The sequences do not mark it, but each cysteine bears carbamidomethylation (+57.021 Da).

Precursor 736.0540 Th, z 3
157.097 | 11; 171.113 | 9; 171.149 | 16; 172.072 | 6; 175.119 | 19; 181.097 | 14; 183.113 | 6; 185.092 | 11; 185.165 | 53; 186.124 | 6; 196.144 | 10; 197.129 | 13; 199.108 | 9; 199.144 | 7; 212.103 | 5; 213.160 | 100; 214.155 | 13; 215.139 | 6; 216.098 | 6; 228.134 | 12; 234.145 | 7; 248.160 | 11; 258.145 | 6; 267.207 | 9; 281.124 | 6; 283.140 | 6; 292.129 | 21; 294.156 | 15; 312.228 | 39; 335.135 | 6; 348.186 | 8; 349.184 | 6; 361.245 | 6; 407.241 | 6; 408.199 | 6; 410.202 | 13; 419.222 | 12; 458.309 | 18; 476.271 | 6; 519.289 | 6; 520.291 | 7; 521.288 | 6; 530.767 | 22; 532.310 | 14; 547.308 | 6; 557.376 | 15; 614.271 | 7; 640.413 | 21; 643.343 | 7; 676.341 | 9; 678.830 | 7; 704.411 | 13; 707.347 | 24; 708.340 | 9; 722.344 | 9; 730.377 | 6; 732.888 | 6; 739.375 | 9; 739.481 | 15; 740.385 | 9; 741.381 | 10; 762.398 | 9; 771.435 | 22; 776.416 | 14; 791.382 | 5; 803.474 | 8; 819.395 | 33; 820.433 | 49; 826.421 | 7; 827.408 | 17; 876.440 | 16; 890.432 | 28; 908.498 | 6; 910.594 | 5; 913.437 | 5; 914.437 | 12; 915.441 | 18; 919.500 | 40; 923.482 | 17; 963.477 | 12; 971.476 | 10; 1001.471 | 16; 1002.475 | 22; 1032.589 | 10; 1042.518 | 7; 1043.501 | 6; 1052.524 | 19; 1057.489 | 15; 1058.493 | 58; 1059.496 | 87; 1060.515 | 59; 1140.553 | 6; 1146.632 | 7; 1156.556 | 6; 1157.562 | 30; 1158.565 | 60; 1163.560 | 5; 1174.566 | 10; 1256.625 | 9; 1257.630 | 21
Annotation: [(157.10, "b2"), (234.15, "y2"), (258.15, "y5-17^2"), (294.16, "b3"), (348.19, "y3"), (407.24, "b4"), (419.22, "y4"), (521.29, "b5"), (530.77, "y10^2"), (532.31, "y5"), (643.34, "y6-18"), (707.35, "b7"), (730.38, "p-17^3"), (762.40, "y7"), (820.43, "b8"), (876.44, "y8"), (919.50, "b9"), (963.48, "y9"), (1032.59, "b10"), (1042.52, "y10-18"), (1043.50, "y10-17"), (1060.52, "y10"), (1146.63, "b11"), (1156.56, "y11-18"), (1174.57, "y11")]
Peptide matches:
1) VGHINGELVLNPSNTELANSK [99%]
Modified residues: none
Elemental formula: C94H156N28O33
Monoisotopic mass: 2205.1390 Da
Precursor error: +0.5 ppm
Share of listed intensity explained: 24%
Bond coverage: 16 of 20
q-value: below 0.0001
Precursor neutral mass: 2205.140 Da
Order not shown by the fragments: V1-G2, G6-E7, T15-E16, S20-K21

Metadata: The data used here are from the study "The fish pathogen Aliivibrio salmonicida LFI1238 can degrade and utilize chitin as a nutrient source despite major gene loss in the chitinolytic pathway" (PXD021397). Organism(s): Aliivibrio salmonicida LFI1238. The digest was prepared with trypsin. Note that the data were acquired on Q Exactive with HCD fragmentation.